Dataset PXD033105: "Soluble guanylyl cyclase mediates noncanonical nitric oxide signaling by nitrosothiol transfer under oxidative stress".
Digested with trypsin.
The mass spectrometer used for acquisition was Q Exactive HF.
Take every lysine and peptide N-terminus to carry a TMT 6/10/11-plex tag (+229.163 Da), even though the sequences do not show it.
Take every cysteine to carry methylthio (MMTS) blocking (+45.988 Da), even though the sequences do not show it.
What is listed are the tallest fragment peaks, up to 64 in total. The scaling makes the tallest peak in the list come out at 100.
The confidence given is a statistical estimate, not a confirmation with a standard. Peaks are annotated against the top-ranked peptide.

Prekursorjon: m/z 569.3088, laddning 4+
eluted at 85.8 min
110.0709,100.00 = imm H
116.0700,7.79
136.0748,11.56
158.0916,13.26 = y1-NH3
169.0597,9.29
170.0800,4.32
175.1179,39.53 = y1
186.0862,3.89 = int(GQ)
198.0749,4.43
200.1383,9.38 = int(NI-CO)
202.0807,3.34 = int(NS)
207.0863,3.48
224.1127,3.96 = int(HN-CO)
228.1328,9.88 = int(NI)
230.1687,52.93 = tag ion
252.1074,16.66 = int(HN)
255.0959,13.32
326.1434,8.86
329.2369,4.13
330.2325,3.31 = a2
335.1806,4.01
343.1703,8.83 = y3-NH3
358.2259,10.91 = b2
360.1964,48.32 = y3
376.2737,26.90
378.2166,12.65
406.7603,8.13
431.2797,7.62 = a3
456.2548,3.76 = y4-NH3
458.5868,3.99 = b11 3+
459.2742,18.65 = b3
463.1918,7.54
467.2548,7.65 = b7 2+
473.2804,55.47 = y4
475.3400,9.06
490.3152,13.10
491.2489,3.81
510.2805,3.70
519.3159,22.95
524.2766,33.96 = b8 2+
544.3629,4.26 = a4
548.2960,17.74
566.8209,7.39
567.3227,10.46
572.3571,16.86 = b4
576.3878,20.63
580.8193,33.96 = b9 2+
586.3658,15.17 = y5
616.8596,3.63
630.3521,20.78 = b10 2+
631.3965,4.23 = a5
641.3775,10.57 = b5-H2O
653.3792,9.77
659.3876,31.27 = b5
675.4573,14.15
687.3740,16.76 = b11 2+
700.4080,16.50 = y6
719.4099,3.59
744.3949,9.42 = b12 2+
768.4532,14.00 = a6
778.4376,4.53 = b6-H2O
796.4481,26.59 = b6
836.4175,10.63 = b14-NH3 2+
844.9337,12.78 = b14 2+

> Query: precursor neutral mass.
Using (m/z − 1.00728) × 4, the mass is 2273.206 Da.

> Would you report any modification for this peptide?
None.

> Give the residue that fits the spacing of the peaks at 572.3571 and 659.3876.
The step is 87.0305; serine (S) has residue mass 87.0320 and matches it.

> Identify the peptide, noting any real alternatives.
- GATLSHHNIVNNSNLIGQR	99%

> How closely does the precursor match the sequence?
Theoretical m/z 569.3121; mass error -5.7 ppm.

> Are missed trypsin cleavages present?
None were missed.

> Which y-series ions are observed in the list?
y1, y3, y4, y5 and y6.